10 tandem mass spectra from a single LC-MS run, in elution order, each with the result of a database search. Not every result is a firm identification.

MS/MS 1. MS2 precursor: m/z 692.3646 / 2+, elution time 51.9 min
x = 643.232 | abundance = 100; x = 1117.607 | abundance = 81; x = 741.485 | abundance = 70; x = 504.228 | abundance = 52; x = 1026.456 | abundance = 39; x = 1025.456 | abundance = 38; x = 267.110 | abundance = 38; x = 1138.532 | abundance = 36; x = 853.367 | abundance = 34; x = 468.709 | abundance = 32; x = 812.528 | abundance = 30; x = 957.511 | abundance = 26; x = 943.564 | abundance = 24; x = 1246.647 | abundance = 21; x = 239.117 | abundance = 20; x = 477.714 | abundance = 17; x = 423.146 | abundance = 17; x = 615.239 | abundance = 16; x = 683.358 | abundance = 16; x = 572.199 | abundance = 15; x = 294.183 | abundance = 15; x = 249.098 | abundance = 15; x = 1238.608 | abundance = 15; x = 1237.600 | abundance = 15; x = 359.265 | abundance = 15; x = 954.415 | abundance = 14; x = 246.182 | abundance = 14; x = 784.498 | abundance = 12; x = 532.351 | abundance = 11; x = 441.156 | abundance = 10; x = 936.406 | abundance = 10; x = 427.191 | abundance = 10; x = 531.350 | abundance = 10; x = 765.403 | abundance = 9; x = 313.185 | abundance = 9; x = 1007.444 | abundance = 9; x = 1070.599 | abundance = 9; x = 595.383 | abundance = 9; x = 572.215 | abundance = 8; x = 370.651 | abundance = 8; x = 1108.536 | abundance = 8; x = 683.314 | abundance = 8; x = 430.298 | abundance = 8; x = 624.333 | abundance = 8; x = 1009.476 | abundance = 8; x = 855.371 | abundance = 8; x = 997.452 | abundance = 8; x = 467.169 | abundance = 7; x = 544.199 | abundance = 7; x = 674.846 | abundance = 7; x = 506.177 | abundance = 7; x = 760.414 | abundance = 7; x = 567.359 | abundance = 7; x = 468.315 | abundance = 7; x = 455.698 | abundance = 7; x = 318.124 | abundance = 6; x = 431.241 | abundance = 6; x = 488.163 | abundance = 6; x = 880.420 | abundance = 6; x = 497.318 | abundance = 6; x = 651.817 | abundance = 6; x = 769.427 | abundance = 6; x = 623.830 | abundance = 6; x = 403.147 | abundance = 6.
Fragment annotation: {"246.182": "y(2)+ +VK", "359.265": "y(3)+ +L", "430.298": "y(4)+ +A", "531.350": "y(5)+ +T", "741.485": "y(7)+ +PL", "812.528": "y(8)+ +A", "943.564": "y(9)+ +M", "1117.607": "y(10)+ +C(pam)", "1246.647": "y(11)+ +E", "623.830": "y(11)++", "267.110": "b(2)+ +HE", "441.156": "b(3)+ +C(pam)", "572.199": "b(4)+ +M", "643.232": "b(5)+ +A", "370.651": "b(6)++ +P", "853.367": "b(7)+ +L", "427.191": "b(7)++", "954.415": "b(8)+ +T", "477.714": "b(8)++", "1025.456": "b(9)+ +A", "1138.532": "b(10)+ +L", "1237.600": "b(11)+ +V", "249.098": "b(2)-H2O+", "423.146": "b(3)-H2O+", "936.406": "b(8)-H2O+", "468.709": "b(8)-H2O++", "1007.444": "b(9)-H2O+", "504.228": "b(9)-H2O++", "239.117": "a(2)+", "544.199": "a(4)+", "615.239": "a(5)+", "997.452": "a(9)+", "683.358": "p-H2O++", "506.177": "int(EC(pam)MA)", "595.383": "int(PLTALV)", "624.333": "y(11)++ isotope", "1026.456": "b(9)+ isotope", "1238.608": "b(11)+ isotope"}
Proposed peptide: HEC(pam)MAPLTALVK (0.99)

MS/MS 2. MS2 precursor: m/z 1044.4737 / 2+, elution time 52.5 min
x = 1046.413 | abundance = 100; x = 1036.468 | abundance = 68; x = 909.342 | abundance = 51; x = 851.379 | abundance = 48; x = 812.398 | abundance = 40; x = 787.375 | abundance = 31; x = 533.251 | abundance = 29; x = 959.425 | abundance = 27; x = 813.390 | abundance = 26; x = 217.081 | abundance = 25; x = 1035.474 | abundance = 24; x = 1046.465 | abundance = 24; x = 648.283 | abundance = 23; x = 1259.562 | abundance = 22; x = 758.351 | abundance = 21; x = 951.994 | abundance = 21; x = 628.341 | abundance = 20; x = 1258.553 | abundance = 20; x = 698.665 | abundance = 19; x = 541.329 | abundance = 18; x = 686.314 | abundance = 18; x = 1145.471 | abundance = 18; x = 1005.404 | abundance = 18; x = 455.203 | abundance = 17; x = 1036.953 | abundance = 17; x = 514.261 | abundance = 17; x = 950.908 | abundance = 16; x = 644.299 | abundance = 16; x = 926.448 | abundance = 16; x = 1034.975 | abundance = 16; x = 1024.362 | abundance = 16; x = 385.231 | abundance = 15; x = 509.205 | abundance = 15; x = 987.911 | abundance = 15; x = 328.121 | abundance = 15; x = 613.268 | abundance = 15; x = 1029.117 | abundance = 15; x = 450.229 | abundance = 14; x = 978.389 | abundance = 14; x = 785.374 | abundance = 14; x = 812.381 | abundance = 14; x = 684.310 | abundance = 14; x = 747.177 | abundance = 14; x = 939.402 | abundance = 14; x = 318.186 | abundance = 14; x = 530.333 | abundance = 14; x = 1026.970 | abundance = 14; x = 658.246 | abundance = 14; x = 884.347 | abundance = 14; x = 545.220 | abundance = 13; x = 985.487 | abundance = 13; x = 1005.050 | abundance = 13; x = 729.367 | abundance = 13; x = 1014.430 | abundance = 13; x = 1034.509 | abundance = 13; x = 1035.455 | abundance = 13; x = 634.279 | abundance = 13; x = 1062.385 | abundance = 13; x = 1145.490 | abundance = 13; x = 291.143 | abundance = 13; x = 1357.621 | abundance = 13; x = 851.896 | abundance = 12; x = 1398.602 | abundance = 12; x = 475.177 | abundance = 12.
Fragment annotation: {"533.251": "y(4)+", "648.283": "y(5)+ +D", "909.342": "y(7)+ +C(pam)S", "1046.413": "y(8)+ +H", "1145.471": "y(9)+ +V", "1258.553": "y(10)+ +L", "1357.621": "y(11)+ +V", "758.351": "y(13)++ +AS", "851.379": "y(15)++ +EG", "959.425": "y(17)++ +SE", "644.299": "b(7)+", "950.908": "y(17)-NH3++", "812.381": "b(9)-H2O+", "1035.474": "p-H2O++", "1259.562": "y(10)+ isotope"}
Proposed peptide: AVSEEGASVLVHC(pam)SDGWDR (0.99)

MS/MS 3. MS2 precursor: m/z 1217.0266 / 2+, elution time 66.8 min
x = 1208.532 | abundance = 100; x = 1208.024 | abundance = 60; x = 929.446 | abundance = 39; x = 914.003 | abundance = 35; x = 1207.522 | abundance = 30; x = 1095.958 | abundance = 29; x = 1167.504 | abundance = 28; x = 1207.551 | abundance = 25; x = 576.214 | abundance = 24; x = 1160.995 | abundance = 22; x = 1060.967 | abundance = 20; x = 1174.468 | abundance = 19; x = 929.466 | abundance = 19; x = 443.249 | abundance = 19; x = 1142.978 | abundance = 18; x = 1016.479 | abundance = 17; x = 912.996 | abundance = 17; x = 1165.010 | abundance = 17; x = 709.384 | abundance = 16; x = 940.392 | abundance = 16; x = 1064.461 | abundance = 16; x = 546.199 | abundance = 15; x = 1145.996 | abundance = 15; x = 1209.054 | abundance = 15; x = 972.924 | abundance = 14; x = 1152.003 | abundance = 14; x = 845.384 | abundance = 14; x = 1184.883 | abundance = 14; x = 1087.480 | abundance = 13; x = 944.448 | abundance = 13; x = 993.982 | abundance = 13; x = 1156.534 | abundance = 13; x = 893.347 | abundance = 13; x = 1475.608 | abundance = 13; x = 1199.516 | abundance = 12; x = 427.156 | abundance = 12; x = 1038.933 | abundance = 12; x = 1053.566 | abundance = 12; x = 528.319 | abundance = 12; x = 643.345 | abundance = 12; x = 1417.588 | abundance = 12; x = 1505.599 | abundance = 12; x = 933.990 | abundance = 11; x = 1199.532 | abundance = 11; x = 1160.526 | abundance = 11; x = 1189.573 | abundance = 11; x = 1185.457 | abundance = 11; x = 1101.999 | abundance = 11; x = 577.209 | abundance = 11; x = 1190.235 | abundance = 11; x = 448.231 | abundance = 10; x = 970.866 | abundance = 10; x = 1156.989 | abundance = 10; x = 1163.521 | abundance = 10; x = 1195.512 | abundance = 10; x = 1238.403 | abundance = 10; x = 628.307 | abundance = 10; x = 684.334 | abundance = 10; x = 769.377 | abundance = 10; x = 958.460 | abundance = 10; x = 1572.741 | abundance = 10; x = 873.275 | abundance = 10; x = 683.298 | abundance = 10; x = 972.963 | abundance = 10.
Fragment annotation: {"448.231": "y(3)+ +SWR", "929.446": "y(8)+", "1016.479": "y(9)+ +S", "576.214": "b(5)+", "893.347": "b(8)+ +PYG", "1417.588": "b(12)+", "1208.024": "p-H2O++", "1208.532": "p-H2O++ isotope"}
Proposed peptide: QADSC(pam)PYGTM(ox)YLSPPADTSWR (0.90)

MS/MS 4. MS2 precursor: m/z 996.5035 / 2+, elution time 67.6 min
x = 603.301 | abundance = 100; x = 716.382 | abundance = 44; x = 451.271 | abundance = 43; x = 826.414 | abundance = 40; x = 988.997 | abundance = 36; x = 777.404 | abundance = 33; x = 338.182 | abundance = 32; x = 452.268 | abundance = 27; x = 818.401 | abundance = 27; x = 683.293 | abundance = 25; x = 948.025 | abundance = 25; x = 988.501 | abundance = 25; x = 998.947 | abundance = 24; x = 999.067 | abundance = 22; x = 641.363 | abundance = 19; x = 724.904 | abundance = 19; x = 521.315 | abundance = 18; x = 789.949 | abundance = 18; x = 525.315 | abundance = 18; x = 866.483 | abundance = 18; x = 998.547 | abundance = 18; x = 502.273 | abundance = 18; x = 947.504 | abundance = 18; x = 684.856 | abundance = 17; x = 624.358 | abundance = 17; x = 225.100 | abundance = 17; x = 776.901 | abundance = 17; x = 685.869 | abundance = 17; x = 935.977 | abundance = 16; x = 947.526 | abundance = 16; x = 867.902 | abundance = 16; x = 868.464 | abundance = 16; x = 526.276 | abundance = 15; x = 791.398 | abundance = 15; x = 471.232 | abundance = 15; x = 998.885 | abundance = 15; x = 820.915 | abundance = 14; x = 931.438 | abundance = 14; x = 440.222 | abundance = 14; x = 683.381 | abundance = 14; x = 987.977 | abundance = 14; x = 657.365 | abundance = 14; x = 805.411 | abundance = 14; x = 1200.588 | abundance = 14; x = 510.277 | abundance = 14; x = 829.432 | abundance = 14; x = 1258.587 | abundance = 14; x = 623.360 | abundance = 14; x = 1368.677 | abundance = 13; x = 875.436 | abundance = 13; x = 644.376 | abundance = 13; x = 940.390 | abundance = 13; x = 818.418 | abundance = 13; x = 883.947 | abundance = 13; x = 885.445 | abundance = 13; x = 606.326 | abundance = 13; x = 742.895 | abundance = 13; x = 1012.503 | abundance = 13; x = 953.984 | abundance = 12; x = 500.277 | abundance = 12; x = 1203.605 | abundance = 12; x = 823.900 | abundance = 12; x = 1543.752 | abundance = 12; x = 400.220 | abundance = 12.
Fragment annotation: {"603.301": "y(5)+", "716.382": "y(6)+ +L", "684.856": "y(13)++", "776.901": "y(15)++ +PS", "440.222": "b(4)+", "868.464": "y(8)-H2O+", "1258.587": "b(13)-H2O+", "987.977": "p-NH3++"}
Proposed peptide: (pyro)-QQLSPSPGQEAGILPETEK (0.60)

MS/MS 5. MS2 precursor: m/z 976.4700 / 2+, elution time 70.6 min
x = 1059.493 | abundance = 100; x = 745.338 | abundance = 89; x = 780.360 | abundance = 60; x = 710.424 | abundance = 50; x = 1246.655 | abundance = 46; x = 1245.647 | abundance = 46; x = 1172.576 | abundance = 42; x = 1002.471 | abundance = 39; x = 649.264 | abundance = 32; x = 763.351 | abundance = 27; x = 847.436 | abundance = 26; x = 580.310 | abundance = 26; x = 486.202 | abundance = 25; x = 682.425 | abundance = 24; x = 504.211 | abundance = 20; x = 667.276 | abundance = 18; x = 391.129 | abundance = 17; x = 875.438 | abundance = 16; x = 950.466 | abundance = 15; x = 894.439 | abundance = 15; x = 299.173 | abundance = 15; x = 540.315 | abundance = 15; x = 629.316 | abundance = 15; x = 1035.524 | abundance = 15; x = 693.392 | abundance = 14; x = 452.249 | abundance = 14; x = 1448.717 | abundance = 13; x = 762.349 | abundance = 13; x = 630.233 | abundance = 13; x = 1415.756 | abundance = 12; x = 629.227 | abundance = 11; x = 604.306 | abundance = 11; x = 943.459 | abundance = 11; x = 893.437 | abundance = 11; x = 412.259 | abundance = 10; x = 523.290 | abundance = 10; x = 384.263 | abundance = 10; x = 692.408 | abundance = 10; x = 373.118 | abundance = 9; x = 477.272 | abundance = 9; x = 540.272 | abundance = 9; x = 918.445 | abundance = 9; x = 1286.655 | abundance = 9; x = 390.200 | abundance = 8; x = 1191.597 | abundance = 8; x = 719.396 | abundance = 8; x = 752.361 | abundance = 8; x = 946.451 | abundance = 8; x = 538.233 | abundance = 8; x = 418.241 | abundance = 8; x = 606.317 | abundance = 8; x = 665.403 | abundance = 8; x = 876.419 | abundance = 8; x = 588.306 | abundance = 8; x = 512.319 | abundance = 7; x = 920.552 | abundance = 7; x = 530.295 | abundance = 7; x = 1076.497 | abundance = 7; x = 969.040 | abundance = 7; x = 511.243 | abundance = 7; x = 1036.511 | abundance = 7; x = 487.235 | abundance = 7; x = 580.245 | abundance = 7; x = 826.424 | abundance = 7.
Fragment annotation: {"390.200": "y(4)+", "745.338": "y(7)+ +PEE", "1002.471": "y(10)+ +GSI", "1059.493": "y(11)+ +G", "1172.576": "y(12)+ +I", "1448.717": "y(14)+ +YL", "391.129": "b(3)+ +EC(pam)S", "504.211": "b(4)+ +I", "667.276": "b(5)+ +Y", "780.360": "b(6)+ +L", "893.437": "b(7)+ +I", "950.466": "b(8)+ +G", "373.118": "b(3)-H2O+", "486.202": "b(4)-H2O+", "649.264": "b(5)-H2O+", "762.349": "b(6)-H2O+", "875.438": "b(7)-H2O+", "1076.497": "b(10)-H2O+", "1286.655": "b(12)-H2O+", "752.361": "a(6)+", "477.272": "int(SIYL)", "538.233": "int(C(pam)SIY)"}
Proposed peptide: EC(pam)SIYLIGGSIPEEDAGK (0.90)

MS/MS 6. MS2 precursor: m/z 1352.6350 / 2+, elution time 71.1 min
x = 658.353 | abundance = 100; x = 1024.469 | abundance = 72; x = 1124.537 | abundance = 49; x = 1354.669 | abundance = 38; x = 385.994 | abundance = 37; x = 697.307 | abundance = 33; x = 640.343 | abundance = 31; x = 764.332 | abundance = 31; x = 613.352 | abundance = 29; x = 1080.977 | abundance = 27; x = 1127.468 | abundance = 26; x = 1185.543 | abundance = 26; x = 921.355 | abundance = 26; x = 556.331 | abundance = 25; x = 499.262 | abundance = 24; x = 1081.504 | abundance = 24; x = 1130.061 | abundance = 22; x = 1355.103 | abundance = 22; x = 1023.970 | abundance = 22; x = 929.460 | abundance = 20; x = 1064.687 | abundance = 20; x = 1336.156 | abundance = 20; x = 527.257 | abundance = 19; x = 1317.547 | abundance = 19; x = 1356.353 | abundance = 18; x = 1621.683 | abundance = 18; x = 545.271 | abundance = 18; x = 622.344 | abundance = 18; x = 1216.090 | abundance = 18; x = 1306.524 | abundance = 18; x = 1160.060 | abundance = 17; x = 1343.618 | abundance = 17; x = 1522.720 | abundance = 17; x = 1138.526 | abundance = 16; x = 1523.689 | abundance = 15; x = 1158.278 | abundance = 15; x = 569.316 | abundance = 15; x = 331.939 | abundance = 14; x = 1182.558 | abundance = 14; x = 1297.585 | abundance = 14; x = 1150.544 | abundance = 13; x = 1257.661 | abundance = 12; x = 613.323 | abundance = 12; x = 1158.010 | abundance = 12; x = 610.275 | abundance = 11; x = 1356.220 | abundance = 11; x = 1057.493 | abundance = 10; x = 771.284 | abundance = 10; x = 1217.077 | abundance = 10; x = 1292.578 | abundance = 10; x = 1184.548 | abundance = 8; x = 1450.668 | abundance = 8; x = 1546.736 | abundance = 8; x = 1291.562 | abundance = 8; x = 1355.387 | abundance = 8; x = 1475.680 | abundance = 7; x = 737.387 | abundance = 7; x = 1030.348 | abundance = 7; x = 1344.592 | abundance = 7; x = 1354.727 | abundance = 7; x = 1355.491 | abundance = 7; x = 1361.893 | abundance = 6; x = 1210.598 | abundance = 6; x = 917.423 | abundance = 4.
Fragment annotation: {"610.275": "y(6)+", "697.307": "y(7)+ +S", "1182.558": "y(12)+", "1023.970": "y(21)++", "1216.090": "y(25)++", "545.271": "b(5)+", "658.353": "b(6)+ +L", "929.460": "b(9)+ +PSS", "1522.720": "b(15)+", "1150.544": "y(24)-H2O++", "527.257": "b(5)-H2O+", "640.343": "b(6)-H2O+", "737.387": "b(7)-H2O+", "1343.618": "p-H2O++"}
Proposed peptide: WSLASLPSSGYGTNTPSSTLSSSSSSR (0.90)

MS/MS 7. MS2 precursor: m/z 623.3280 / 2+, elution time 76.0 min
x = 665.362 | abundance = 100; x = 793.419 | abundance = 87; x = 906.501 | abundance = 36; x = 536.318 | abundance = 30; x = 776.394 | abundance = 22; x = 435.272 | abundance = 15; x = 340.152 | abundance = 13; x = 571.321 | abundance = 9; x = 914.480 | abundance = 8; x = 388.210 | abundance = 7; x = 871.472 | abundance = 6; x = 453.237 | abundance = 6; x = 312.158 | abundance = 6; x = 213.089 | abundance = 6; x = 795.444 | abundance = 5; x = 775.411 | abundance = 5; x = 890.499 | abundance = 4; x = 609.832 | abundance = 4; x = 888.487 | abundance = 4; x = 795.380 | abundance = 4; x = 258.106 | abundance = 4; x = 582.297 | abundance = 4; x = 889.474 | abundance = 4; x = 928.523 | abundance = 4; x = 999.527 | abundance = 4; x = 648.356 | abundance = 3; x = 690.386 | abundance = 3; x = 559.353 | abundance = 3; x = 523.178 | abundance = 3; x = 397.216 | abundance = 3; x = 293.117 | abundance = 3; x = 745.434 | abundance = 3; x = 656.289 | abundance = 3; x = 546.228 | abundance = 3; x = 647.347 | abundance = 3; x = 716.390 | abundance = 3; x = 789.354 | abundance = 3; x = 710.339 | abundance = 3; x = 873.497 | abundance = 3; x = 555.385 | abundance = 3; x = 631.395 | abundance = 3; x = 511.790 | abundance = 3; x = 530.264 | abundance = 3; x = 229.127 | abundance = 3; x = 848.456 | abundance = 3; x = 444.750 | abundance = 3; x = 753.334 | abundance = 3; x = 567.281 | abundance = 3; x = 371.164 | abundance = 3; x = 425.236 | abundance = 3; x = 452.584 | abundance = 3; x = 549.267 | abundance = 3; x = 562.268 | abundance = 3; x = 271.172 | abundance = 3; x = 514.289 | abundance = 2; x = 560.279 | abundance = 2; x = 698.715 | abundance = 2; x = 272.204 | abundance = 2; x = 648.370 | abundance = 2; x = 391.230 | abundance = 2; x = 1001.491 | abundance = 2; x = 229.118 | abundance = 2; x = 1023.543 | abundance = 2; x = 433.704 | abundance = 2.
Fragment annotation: {"435.272": "y(3)+ +FIR", "536.318": "y(4)+ +T", "665.362": "y(5)+ +E", "793.419": "y(6)+ +Q", "397.216": "y(6)++", "906.501": "y(7)+ +L", "340.152": "b(3)+ +(pyro)-QEV", "453.237": "b(4)+ +L", "710.339": "b(6)+ +QE", "271.172": "y(2)-NH3+", "647.347": "y(5)-H2O+", "775.411": "y(6)-H2O+", "776.394": "y(6)-NH3+", "388.210": "y(6)-H2O++", "888.487": "y(7)-H2O+", "889.474": "y(7)-NH3+", "444.750": "y(7)-H2O++", "213.089": "a(2)+", "312.158": "a(3)+", "229.118": "int(EV)"}
Proposed peptide: (pyro)-QEVLQETFIR (0.99)

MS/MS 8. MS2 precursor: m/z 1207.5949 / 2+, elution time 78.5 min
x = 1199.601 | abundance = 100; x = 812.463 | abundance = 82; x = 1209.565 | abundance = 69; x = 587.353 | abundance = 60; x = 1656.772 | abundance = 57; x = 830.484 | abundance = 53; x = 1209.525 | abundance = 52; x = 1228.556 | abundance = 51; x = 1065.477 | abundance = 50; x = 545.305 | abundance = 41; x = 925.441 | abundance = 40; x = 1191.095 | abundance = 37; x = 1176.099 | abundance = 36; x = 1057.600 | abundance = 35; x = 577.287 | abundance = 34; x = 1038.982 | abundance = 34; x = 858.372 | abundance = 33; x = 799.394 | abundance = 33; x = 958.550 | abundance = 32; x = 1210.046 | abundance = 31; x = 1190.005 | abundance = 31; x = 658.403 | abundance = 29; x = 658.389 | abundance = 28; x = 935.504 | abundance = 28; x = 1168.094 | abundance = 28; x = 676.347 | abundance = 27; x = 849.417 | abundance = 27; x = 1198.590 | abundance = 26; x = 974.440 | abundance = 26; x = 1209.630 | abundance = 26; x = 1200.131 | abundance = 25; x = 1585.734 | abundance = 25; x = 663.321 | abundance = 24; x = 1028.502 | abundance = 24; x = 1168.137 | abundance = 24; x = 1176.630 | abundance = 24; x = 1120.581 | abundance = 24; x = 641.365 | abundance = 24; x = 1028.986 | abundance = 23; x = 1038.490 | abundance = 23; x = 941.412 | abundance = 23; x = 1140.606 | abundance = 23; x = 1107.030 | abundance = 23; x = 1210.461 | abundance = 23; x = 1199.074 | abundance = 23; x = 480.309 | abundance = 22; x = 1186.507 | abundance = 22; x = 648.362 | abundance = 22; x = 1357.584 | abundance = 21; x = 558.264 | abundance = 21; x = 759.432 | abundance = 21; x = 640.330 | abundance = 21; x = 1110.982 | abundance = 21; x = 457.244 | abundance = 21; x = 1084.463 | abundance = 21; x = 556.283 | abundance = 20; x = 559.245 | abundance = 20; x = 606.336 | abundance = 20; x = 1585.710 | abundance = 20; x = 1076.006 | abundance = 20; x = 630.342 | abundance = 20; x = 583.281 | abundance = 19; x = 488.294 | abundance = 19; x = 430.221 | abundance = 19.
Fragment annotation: {"606.336": "y(5)+", "849.417": "y(7)+ +DQ", "1065.477": "y(9)+ +SE", "1228.556": "y(10)+ +Y", "1357.584": "y(11)+ +E", "587.353": "b(5)+", "658.389": "b(6)+ +A", "759.432": "b(7)+ +T", "830.484": "b(8)+ +A", "958.550": "b(9)+ +Q", "1057.600": "b(10)+ +V", "1076.006": "y(19)-NH3++", "457.244": "b(4)-NH3+", "641.365": "b(6)-NH3+", "812.463": "b(8)-H2O+", "1198.590": "p-H2O++", "1199.074": "p-NH3++"}
Proposed peptide: FVLNLATAQVEYSEDQQAM(ox)LK (0.99)

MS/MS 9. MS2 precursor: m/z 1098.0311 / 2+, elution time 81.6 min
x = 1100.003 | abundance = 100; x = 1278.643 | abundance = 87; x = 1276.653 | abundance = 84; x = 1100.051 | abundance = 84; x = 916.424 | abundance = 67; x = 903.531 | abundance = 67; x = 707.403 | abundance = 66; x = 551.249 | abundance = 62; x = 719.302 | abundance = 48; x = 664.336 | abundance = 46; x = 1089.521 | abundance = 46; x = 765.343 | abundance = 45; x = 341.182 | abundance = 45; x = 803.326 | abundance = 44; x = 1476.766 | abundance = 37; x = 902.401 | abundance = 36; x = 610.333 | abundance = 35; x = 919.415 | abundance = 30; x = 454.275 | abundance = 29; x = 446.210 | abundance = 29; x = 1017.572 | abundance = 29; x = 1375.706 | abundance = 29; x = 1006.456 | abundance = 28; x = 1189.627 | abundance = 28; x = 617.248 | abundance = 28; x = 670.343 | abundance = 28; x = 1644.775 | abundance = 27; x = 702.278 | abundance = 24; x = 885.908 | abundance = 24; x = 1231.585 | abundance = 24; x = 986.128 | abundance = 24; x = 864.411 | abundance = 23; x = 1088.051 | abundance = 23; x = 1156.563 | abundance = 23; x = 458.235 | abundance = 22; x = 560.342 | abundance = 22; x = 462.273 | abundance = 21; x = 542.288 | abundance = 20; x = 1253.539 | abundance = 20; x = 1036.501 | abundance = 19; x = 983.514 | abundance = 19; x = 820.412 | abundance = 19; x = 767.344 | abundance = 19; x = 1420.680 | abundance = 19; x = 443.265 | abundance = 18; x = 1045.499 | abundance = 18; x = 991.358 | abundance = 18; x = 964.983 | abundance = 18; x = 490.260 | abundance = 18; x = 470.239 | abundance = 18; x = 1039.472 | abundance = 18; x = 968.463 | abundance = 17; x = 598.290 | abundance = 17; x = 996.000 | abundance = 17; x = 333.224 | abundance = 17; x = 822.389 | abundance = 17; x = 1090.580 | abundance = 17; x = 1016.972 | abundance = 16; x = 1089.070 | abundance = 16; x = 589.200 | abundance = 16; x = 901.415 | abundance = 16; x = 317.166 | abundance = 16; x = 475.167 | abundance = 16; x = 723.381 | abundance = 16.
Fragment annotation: {"560.342": "y(5)+", "707.403": "y(6)+ +F", "903.531": "y(8)+ +PV", "1017.572": "y(9)+ +N", "1189.627": "y(11)+ +GD", "1276.653": "y(12)+ +S", "1375.706": "y(13)+ +V", "1476.766": "y(14)+ +T", "719.302": "b(7)+", "919.415": "b(9)+ +TV", "1006.456": "b(10)+ +S", "443.265": "y(4)-H2O+", "589.200": "b(6)-NH3+", "702.278": "b(7)-NH3+", "803.326": "b(8)-NH3+", "901.415": "b(9)-H2O+", "902.401": "b(9)-NH3+", "1089.521": "p-NH3++"}
Proposed peptide: DDNGFGLTVSGDNPVFVQSVK (0.90)

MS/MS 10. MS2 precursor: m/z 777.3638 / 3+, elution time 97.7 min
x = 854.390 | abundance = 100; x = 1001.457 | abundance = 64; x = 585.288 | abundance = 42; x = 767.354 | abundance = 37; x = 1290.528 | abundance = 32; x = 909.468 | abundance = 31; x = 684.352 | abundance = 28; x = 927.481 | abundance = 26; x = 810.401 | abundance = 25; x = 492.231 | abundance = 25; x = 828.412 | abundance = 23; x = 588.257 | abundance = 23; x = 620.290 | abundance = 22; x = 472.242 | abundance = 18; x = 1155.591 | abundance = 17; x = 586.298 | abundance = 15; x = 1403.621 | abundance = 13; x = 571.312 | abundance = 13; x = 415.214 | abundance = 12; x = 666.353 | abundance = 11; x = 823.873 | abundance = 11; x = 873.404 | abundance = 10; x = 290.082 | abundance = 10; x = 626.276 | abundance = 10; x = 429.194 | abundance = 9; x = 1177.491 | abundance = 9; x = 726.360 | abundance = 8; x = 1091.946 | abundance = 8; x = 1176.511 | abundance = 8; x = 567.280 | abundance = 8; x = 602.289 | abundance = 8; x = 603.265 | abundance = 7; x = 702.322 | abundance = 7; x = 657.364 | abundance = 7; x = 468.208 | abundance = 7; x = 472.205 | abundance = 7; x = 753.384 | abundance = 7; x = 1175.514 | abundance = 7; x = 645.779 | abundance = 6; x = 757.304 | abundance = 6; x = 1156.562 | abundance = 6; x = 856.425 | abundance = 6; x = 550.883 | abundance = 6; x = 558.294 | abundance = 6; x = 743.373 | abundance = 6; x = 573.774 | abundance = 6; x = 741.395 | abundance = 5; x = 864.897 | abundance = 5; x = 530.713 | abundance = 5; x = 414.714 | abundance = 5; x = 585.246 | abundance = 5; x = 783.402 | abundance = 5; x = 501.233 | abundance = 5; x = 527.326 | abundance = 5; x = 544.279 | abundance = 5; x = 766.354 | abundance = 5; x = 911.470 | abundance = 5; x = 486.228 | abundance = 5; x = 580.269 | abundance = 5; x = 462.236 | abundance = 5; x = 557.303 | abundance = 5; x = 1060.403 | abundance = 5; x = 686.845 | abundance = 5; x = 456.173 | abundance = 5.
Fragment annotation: {"492.231": "y(4)+", "620.290": "y(5)+ +Q", "767.354": "y(6)+ +F", "854.390": "y(7)+ +S", "1001.457": "y(8)+ +F", "501.233": "y(8)++", "1175.514": "y(9)+ +C(pam)", "588.257": "y(9)++", "1290.528": "y(10)+ +D", "645.779": "y(10)++", "1403.621": "y(11)+ +L", "702.322": "y(11)++", "823.873": "y(14)++ +GSV", "873.404": "y(15)++ +V", "486.228": "b(5)+", "585.288": "b(6)+ +V", "684.352": "b(7)+ +V", "828.412": "b(9)+ +GS", "927.481": "b(10)+ +V", "1155.591": "b(12)+ +LD", "603.265": "y(5)-NH3+", "864.897": "y(15)-NH3++", "468.208": "b(5)-H2O+", "567.280": "b(6)-H2O+", "666.353": "b(7)-H2O+", "810.401": "b(9)-H2O+", "909.468": "b(10)-H2O+", "290.082": "int(DC(pam))", "1176.511": "y(9)+ isotope"}
Proposed peptide: ALADDVVGSVLDC(pam)FSFQETDK (0.99)

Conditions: Taxon: Homo sapiens. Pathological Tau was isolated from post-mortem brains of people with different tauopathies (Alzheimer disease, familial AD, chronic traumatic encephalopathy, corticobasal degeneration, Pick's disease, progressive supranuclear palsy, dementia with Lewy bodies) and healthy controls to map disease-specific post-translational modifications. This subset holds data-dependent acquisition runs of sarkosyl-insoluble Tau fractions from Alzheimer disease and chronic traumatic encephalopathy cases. Conditions of this sample: material: cerebral cortex; clinical group: chronic traumatic encephalopathy; extract: sarkosyl-insoluble fraction. The proteins had been digested by trypsin. Data acquired on timsTOF Pro.